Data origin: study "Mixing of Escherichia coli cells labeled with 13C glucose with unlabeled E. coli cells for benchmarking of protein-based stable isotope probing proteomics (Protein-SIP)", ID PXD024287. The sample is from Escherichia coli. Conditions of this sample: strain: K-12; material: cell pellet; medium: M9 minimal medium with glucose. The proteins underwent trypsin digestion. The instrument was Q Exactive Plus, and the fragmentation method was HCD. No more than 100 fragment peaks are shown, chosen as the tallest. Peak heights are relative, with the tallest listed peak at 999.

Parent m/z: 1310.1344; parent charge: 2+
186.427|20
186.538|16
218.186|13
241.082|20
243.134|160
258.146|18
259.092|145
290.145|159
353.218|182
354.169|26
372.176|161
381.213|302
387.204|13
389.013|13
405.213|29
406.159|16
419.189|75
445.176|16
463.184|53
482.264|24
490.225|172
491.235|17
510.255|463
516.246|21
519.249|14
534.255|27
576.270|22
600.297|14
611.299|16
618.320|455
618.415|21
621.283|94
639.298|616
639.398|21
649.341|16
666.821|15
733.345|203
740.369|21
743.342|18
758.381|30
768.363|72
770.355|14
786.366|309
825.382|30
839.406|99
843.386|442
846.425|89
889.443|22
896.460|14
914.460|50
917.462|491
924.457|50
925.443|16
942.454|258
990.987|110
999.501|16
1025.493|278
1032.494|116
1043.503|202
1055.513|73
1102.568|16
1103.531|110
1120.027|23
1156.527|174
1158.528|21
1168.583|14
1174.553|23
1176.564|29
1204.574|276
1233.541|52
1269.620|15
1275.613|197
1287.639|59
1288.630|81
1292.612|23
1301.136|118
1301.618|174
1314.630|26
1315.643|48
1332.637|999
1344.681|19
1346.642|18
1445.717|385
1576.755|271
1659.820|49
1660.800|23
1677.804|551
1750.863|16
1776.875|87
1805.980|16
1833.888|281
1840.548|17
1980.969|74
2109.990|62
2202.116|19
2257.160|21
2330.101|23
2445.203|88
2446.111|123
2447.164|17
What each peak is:
y13 1332.637
b6 639.298
y16 1677.804
y8 917.462
b5 510.255
y5 618.320
b8 843.386
y14 1445.717
b7 786.366
b4 381.213
y18 1833.888
b10-H2O 1025.493
y11 1204.574
y15 1576.755
b9 942.454
y6 733.345
b10 1043.503
y12 1275.613
a4 353.218
prec-NH3(2+) 1301.618
b11-H2O 1156.527
y4 490.225
int LEE 372.176
int LE 243.134
y2 290.145
int EE 259.092
prec-H2O(2+) 1301.136
y9 1032.494
y10 1103.531
y19(2+) 990.987
y16(2+) 839.406
b6-H2O 621.283
y7 846.425
y17 1776.875
y3 419.189
y19 1980.969
y20(2+) 1055.513
b7-H2O 768.363
y20 2109.990
b12 1287.639
int EEFG 463.184
a9 914.460
b8-H2O 825.382
int FGVT 405.213
y22(2+) 1176.564
y13-H2O 1314.630
b11 1174.553
b23 2330.101
y21(2+) 1120.027
int EE-H2O 241.082
int GVT 258.146
a6 611.299
int EEF 406.159
y13(2+) 666.821
b12-H2O 1269.620
Match: (pyro)-QGVLEEFGVTMIGATADAIDKAEDR
Assignment confidence: 0.99
Lower-ranked matches: none in contention
Modified residues: cyclisation to pyroglutamate on the N-terminus; Theoretical neutral mass: 2618.2534 Da; Precursor error: +0.3 ppm; Explained intensity: 89%; Backbone bonds with an ion: 21 of 24; Source protein: Carbamoyl phosphate synthase large chain (carB, P63737); Position in protein: 105-129; Species: Escherichia coli; Measured neutral mass: 2618.254 Da; Residues the ladder does not order: Q1-V3, D24-R25